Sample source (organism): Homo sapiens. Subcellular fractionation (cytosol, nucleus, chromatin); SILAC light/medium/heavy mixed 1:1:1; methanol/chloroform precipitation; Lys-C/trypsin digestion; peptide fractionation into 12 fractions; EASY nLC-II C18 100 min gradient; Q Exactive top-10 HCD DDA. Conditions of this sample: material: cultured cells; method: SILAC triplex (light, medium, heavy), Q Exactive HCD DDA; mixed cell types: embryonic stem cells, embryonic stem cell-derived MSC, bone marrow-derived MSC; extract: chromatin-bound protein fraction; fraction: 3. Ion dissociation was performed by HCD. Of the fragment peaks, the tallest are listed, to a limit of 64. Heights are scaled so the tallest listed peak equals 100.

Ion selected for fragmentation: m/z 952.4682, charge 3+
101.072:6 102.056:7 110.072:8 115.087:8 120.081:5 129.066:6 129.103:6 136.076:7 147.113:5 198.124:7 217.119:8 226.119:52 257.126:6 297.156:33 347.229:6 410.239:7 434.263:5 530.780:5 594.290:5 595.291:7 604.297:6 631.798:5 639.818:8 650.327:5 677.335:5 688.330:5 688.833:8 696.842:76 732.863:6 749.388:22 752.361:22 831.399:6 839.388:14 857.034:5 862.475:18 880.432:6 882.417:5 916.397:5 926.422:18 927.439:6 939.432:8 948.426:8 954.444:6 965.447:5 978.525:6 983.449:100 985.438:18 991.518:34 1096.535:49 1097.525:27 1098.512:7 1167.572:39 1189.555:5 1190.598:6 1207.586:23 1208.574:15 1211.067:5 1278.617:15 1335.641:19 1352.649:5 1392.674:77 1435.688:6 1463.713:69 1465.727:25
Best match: LVEHNGVLESEAGQPQALGSSGTC[Carbamidomethyl]SSLK (very high, 99%)
Mods: carbamidomethylation on C24; Formula: C118H195N35O45S; Precursor error: +2.1 ppm; Matched intensity: 79%; Bond coverage: 19 of 27; Protein: Ribosomal RNA processing protein 1 homolog B (RRP1B, Q14684); Neutral mass: 2854.383 Da; Residues whose order the peaks leave open: L1-N5, S10-E11, P15-Q16, G22-T23, S26-L27
Peak labels: 147.113 is y(1)+ +K | 347.229 is y(3)+ +SL | 434.263 is y(4)+ +S | 594.290 is y(5)+ +C[Carbamidomethyl] | 752.361 is y(7)+ +GT | 839.388 is y(8)+ +S | 926.422 is y(9)+ +S | 983.449 is y(10)+ +G | 1096.535 is y(11)+ +L | 1167.572 is y(12)+ +A | 1392.674 is y(14)+ +PQ | 696.842 is y(14)++ | 297.156 is b(5)++ | 650.327 is b(6)+ +G | 749.388 is b(7)+ +V | 862.475 is b(8)+ +L | 991.518 is b(9)+ +E | 1207.586 is b(11)+ +SE | 604.297 is b(11)++ | 1278.617 is b(12)+ +A | 639.818 is b(12)++ | 1335.641 is b(13)+ +G | 1463.713 is b(14)+ +Q | 880.432 is b(17)++ +PQA | 129.103 is y(1)-H2O+ | 677.335 is y(6)-H2O+ | 965.447 is y(10)-H2O+ | 688.330 is y(14)-NH3++ | 530.780 is b(10)-H2O++ | 595.291 is b(11)-H2O++ | 129.066 is int. AG | 198.124 is int. QP-CO | 226.119 is int. QP | 257.126 is int. AGQ | 410.239 is int. PQAL | 101.072 is imm. Q | 102.056 is imm. E | 110.072 is imm. H | 688.833 is y(14)-NH3++ isotope